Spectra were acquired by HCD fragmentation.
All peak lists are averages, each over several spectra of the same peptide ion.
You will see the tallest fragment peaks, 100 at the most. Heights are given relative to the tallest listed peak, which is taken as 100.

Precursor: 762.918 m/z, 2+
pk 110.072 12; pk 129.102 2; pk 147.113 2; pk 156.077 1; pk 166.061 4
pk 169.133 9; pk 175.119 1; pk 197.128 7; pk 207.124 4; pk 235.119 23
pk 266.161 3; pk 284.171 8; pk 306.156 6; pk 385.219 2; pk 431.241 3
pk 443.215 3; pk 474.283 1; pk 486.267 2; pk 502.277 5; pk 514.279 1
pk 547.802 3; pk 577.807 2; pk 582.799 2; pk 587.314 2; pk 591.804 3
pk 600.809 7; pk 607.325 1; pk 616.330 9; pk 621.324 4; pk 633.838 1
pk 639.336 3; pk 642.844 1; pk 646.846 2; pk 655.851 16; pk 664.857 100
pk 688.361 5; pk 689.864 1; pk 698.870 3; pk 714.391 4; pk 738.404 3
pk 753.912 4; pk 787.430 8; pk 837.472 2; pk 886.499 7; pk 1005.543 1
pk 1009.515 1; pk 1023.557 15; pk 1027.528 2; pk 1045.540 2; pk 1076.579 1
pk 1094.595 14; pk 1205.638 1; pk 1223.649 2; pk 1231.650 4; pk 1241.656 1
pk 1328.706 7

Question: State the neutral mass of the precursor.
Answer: Mass (neutral) 1523.821 Da, computed as (m/z − 1.00728) × 2.

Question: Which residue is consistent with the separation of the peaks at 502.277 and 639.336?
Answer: The residue matching the gap of 137.059 is histidine (H), residue mass 137.059.

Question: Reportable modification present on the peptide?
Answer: Modifications to report: none.

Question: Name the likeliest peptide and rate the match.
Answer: PVPHAHVVTTTTHK
Chance of being right: 0.99

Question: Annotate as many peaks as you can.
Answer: y1 +K 147.11 | y2 +H 284.17 | y3 +T 385.22 | y4 +T 486.27 | y5 +T 587.31 | y6 +T 688.36 | y7 +V 787.43 | y8 +V 886.50 | y9 +H 1023.56 | y10 +A 1094.60 | y10²⁺ 547.80 | y11 +H 1231.65 | y11²⁺ 616.33 | y12 +P 1328.71 | y12²⁺ 664.86 | y13²⁺ +V 714.39 | b2 +PV 197.13 | b4 +PH 431.24 | b5 +A 502.28 | b6 +H 639.34 | b7 +V 738.40 | b8 +V 837.47 | b12 1241.66 | b13²⁺ +H 689.86 | y1-H2O 129.10 | y2-H2O 266.16 | y9-H2O 1005.54 | y10-H2O 1076.58 | y11-H2O²⁺ 607.33 | y12-H2O²⁺ 655.85 | b12-H2O 1223.65 | a2 169.13 | a5 474.28 | p-H2O²⁺ 753.91 | internal PH-CO 207.12 | internal PH 235.12 | internal PHA 306.16 | internal PHAH 443.22 | imm. H 110.07

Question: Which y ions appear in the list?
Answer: y1, y2, y3, y4, y5, y6, y7, y8, y9, y10, y11, y12 and y13.

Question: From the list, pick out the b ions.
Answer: b2, b4, b5, b6, b7, b8, b12 and b13.